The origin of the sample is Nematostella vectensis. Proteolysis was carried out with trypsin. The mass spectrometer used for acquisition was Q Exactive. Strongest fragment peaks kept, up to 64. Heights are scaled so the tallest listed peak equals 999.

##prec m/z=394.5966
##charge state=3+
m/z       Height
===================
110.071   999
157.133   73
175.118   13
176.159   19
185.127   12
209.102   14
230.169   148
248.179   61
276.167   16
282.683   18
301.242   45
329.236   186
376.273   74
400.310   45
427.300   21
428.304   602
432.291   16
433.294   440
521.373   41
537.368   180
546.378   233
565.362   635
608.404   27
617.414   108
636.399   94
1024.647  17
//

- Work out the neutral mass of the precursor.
  Applying (m/z − 1.00728) × 3 yields 1180.768 Da.

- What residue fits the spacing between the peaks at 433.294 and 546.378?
  The residue mass of leucine or isoleucine (L/I) is 113.084, which matches the gap of 113.084.

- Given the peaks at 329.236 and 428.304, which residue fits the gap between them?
  The step is 99.068; valine (V) has residue mass 99.068 and matches it.

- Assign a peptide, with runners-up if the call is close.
  - (tmt)-VVHALGK(tmt)	confident

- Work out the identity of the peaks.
  imm(H) 110.07 | internal AL-CO 157.13 | internal AL 185.13 | internal HA 209.10 | cleaved tag 230.17 | a1 301.24 | b1 329.24 | y1 376.27 | a2 400.31 | b2 428.30 | y2 433.29 | a3 537.37 | y3 546.38 | b3 565.36 | a4 608.40 | y4 617.41 | b4 636.40

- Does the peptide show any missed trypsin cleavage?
  No.